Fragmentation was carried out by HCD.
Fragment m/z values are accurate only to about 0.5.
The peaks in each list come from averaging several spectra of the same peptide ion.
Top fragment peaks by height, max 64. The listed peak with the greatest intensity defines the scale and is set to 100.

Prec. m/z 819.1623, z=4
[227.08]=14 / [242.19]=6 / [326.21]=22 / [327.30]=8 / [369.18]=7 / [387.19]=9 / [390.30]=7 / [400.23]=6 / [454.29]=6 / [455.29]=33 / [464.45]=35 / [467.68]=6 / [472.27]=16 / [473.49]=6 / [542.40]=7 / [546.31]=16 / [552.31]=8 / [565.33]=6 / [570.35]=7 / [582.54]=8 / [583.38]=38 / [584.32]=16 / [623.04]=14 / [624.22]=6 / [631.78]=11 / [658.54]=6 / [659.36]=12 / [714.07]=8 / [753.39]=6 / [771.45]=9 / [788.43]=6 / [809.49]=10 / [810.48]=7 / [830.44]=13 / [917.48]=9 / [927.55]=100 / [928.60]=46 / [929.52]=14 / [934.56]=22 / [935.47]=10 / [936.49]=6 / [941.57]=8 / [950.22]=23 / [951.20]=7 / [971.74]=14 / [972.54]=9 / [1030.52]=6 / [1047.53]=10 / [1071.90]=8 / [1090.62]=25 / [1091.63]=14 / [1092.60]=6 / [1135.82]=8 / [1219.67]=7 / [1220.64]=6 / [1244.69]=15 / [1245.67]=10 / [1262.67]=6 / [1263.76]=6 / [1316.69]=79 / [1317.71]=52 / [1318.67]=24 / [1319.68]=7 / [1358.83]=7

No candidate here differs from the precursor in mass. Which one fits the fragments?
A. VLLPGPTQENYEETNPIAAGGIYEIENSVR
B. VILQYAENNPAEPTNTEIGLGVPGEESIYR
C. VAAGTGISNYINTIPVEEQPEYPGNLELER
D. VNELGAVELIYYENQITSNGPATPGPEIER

Candidate C: VAAGTGISNYINTIPVEEQPEYPGNLELER. b and y ions matched: 2 for A, 7 for B, 18 for C and 2 for D.

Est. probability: 99%
Explained peaks: 242.19 b3 | 387.19 y6²⁺ | 464.45 y8²⁺ | 542.40 a7 | 546.31 y4 | 552.31 b7-H2O | 570.35 b7 | 659.36 y5 | 753.39 b9-H2O | 771.45 b9 | 830.44 y7 | 917.48 b10-NH3 | 927.55 y8 | 928.60 y8+i | 934.56 b10 | 935.47 b10+i | 950.22 y16²⁺ | 1030.52 b11-NH3 | 1047.53 b11 | 1090.62 y9 | 1091.63 y9+i | 1219.67 y10 | 1220.64 y10+i | 1244.69 b13-H2O | 1262.67 b13 | 1316.69 y11 | 1317.71 y11+i